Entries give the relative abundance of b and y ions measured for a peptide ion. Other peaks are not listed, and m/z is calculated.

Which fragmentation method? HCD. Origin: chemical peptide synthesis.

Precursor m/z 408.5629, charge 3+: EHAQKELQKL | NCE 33
(132.102 505) <y1>
(260.197 940) <y2>
(267.109 999) <b2>
(297.653 113) <b5 2+>
(338.146 497) <b3>
(362.175 31) <b6 2+>
(379.742 68) <y6 2+>
(388.255 258) <y3>
(418.717 73) <b7 2+>
(443.771 37) <y7 2+>
(466.204 240) <b4>
(479.290 141) <y8 2+>
(501.340 278) <y4>
(546.793 234) <b9 2+>
(594.299 78) <b5>
(630.382 221) <y5>
(723.342 53) <b6>
(758.477 198) <y6>
(836.426 96) <b7>
(964.485 41) <b8>

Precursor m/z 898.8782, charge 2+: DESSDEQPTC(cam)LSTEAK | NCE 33
(147.113 54) <y1>
(218.150 134) <y2>
(245.077 492) <b2>
(332.109 167) <b3>
(347.193 59) <y3>
(419.141 98) <b4>
(448.240 110) <y4>
(503.747 28) <y9 2+>
(534.168 104) <b5>
(535.272 260) <y5>
(648.356 92) <y6>
(663.210 70) <b6>
(791.269 34) <b7>
(808.387 98) <y7>
(909.435 71) <y8>
(1006.487 999) <y9>
(1134.546 68) <y10>
(1263.589 51) <y11>
(1378.615 43) <y12>

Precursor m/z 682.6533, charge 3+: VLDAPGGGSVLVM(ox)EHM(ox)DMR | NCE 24
(175.119 29) <y1>
(213.160 189) <b2>
(328.187 275) <b3>
(399.224 126) <b4>
(496.277 14) <b5>
(690.309 7) <y11 2+>
(718.820 12) <y12 2+>
(747.331 33) <y13 2+>
(754.373 12) <b9>
(775.842 96) <y14 2+>
(813.387 15) <b16 2+>
(824.368 999) <y15 2+>
(853.441 7) <b10>
(859.887 133) <y16 2+>
(917.400 459) <y17 2+>
(973.942 49) <y18 2+>
(981.359 30) <y7>
(1080.427 23) <y8>
(1193.511 20) <y9>

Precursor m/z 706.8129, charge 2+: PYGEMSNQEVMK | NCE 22
(147.113 166) <y1>
(261.123 543) <b2>
(278.153 223) <y2>
(318.145 156) <b3>
(377.222 77) <y3>
(447.187 253) <b4>
(506.264 39) <y4>
(578.228 140) <b5>
(634.323 45) <y5>
(658.286 148) <y11 2+>
(748.366 69) <y6>
(835.398 451) <y7>
(966.438 432) <y8>
(1095.481 70) <y9>
(1135.472 154) <b10>
(1152.502 999) <y10>
(1266.513 49) <b11>
(1315.566 224) <y11>

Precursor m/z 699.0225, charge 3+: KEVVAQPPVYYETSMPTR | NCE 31
(175.119 252) <y1>
(258.145 59) <b2>
(328.192 164) <b6 2+>
(357.213 85) <b3>
(373.219 604) <y3>
(376.719 214) <b7 2+>
(425.245 108) <b8 2+>
(456.282 149) <b4>
(504.260 277) <y4>
(527.319 194) <b5>
(556.311 99) <b10 2+>
(591.292 557) <y5>
(655.377 999) <b6>
(672.319 161) <y11 2+>
(692.340 942) <y6>
(720.845 811) <y12 2+>
(752.430 60) <b7>
(821.382 764) <y7>
(948.551 500) <b9>
(984.445 579) <y8>
(1111.615 341) <b10>
(1147.509 420) <y9>
(1246.577 91) <y10>
(1274.678 68) <b11>
(1343.630 173) <y11>
(1440.683 54) <y12>